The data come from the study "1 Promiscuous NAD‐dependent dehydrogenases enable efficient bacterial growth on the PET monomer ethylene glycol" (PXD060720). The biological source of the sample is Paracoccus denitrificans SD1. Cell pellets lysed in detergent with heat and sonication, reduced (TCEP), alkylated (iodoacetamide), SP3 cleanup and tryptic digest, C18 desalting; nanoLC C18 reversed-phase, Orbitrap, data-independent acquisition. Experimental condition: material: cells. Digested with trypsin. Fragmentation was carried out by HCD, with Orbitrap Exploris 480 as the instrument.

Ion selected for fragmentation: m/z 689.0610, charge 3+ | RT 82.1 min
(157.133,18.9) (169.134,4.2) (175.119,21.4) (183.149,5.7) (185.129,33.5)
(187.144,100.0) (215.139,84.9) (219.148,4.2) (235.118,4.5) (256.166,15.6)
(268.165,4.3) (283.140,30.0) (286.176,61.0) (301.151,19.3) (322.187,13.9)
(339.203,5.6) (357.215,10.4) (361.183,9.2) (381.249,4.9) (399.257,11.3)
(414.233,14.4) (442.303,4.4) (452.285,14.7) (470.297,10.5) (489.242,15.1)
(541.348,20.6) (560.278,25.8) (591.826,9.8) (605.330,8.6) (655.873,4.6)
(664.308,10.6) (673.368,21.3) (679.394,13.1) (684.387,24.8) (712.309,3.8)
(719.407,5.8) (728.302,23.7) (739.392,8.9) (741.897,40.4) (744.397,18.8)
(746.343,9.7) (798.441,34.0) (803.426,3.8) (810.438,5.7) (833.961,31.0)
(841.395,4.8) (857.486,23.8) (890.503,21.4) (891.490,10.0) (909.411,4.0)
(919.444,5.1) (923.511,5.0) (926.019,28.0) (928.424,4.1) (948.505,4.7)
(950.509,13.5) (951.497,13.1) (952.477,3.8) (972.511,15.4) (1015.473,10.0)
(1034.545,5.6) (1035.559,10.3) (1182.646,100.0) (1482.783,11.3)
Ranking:
1. TLALAIDGKPLDLALAQGER, probability 99%
Calculated mass: 2064.1579 Da | Precursor mass error: +1.6 ppm | Intensity explained: 75% | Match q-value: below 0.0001 | Species: Paracoccus denitrificans | Neutral mass: 2064.161 Da
Annotation: [(175.12, "y1"), (361.18, "y3"), (489.24, "y4"), (560.28, "y5"), (673.37, "y6"), (744.40, "y7"), (857.49, "y8"), (972.51, "y9"), (1182.65, "y11"), (591.83, "y11++"), (655.87, "y12++"), (684.39, "y13++"), (1482.78, "y14"), (741.90, "y14++"), (798.44, "y15++"), (833.96, "y16++"), (890.50, "y17++"), (926.02, "y18++"), (215.14, "b2"), (286.18, "b3"), (399.26, "b4"), (470.30, "b5"), (268.17, "b3-H2O"), (381.25, "b4-H2O"), (452.29, "b5-H2O"), (187.14, "a2"), (442.30, "a5"), (157.13, "internal LA-CO"), (185.13, "internal LA"), (256.17, "internal ALA"), (301.15, "internal DGK"), (414.23, "internal IDGK")]